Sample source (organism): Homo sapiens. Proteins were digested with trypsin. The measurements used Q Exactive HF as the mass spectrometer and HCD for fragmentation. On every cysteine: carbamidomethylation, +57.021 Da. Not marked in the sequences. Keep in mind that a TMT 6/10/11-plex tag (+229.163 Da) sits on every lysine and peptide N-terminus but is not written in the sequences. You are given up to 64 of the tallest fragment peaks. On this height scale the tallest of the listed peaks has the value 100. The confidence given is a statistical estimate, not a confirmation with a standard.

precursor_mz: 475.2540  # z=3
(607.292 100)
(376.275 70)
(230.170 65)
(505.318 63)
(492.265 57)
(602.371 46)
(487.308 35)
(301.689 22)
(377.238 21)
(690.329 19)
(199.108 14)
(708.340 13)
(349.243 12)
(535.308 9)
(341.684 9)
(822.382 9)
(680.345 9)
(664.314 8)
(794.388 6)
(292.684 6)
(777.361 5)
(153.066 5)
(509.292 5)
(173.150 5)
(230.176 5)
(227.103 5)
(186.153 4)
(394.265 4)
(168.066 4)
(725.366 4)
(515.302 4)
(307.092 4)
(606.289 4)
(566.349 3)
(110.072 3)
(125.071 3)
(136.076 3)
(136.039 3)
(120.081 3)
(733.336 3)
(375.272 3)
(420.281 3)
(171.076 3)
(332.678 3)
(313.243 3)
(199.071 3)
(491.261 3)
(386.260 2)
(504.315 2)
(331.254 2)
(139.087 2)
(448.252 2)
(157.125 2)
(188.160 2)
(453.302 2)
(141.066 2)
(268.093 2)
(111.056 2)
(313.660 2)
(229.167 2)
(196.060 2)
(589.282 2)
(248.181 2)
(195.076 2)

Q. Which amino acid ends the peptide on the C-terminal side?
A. K = lysine.

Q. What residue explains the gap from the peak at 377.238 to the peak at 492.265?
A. Difference 115.027, in line with aspartate (D) (residue mass 115.027).

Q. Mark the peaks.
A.
- y1 +K, 376.275
- y2 +E, 505.318
- y3 +P, 602.371
- y3(2+), 301.689
- b1 +F, 377.238
- b2 +D, 492.265
- b3 +D, 607.292
- b4 +T, 708.340
- b5 +N, 822.382
- y2-18, 487.308
- y3-18(2+), 292.684
- b3-18, 589.282
- b4-18, 690.329
- a1, 349.243
- a4, 680.345
- a5, 794.388
- int PE-28, 199.108
- int PE, 227.103
- immonium F, 120.081
- cleaved tag, 230.170

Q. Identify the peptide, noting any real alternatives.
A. FDDTNPEK
Estimated confidence: firm, 99%